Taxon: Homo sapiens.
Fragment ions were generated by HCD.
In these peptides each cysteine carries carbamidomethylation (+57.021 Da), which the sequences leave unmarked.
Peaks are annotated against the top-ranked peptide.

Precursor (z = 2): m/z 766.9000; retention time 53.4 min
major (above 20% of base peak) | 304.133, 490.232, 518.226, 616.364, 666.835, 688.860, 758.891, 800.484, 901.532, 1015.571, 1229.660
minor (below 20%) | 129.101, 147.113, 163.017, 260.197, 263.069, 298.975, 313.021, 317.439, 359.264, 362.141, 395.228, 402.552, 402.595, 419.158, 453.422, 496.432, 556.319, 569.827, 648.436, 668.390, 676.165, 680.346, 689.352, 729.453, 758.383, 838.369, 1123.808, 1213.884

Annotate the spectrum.
a2 129.101, y1 147.113, y2 260.197, internal M[+15.9949]D 263.069, b3 304.133, y3 359.264, b4 419.158, a5 490.232, b5 518.226, y5 616.364, y12-17^2 680.346, y12^2 688.860, y6 729.453, precursor-17^2 758.383, precursor-17^2+i 758.891, y7 800.484, y8 901.532, y9 1015.571, y11 1229.660

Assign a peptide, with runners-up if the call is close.
- GVM[+15.9949]DVNTALQEVLK: 99%

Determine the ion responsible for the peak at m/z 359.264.
m/z 359.264 is assigned as y3, that is, the last 3 residues (VLK), charge 1+.

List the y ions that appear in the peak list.
y1, y2, y3, y5, y6, y7, y8, y9, y11 and y12.